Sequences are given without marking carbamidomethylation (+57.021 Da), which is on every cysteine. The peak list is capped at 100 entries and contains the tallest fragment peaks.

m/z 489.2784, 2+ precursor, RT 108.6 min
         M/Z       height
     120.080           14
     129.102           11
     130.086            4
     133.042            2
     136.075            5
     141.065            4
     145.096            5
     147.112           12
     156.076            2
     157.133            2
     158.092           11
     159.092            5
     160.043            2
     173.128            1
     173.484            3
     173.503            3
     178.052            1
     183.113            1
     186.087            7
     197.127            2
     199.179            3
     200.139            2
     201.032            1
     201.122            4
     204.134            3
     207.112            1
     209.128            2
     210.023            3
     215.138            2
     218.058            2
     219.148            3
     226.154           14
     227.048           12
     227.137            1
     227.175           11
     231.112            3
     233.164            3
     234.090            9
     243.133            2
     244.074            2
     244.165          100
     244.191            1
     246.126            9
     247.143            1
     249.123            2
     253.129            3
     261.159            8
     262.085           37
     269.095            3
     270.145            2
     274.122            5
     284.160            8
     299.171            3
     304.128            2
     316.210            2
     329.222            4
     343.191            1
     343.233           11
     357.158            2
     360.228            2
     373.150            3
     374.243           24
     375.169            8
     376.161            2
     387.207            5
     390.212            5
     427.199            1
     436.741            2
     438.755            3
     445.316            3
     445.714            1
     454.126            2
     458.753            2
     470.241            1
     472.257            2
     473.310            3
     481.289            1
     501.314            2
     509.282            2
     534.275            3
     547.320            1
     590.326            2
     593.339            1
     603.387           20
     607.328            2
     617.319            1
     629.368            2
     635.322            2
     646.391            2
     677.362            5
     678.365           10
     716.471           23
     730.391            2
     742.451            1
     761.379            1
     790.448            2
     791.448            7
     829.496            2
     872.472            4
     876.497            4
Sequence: TCILFVPK
Confidence in the match: 0.99
Mods: only the fixed ones
Molecular formula: C46H76N10O11S
Explained intensity: 65%
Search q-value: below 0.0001
Source protein: E3 ubiquitin-protein ligase DTX3L (Dtx3l, Q3UIR3)
Precursor neutral mass: 976.542 Da
Order taken from the database: L4-F5
Fragment assignments: {"244.165": "y2", "262.085": "b2", "374.243": "int. ILF", "716.471": "y6", "603.387": "y5", "120.080": "immonium F", "226.154": "y2-H2O", "147.112": "y1", "129.102": "y1-H2O", "343.233": "y3", "227.175": "int. IL", "234.090": "a2", "246.126": "int. CI-CO", "375.169": "b3", "261.159": "int. LF", "274.122": "int. CI", "387.207": "int. CIL", "876.497": "y7", "130.086": "y1-NH3", "534.275": "int. CILF", "473.310": "int. ILFV", "199.179": "int. IL-CO", "219.148": "int. FV-CO", "233.164": "int. LF-CO", "438.755": "y7++", "360.228": "int. LFV", "133.042": "immonium C(cam)", "607.328": "a5", "197.127": "int. VP", "357.158": "b3-H2O", "635.322": "b5", "244.074": "b2-H2O", "470.241": "b4-H2O", "227.137": "y2-NH3", "247.143": "int. FV"}
Probable co-eluting peptide: NALSSLWGK (2+, m/z 488.27): b2 186.087, y2 204.134, b3 299.171, y3 390.212, y5 590.326, y6 677.362, y7 790.448

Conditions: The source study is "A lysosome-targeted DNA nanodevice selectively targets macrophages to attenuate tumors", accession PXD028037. Sample organism: Mus musculus. The proteins underwent trypsin digestion. Mass spectrometer: Orbitrap Fusion Lumos. Fragmentation method: HCD.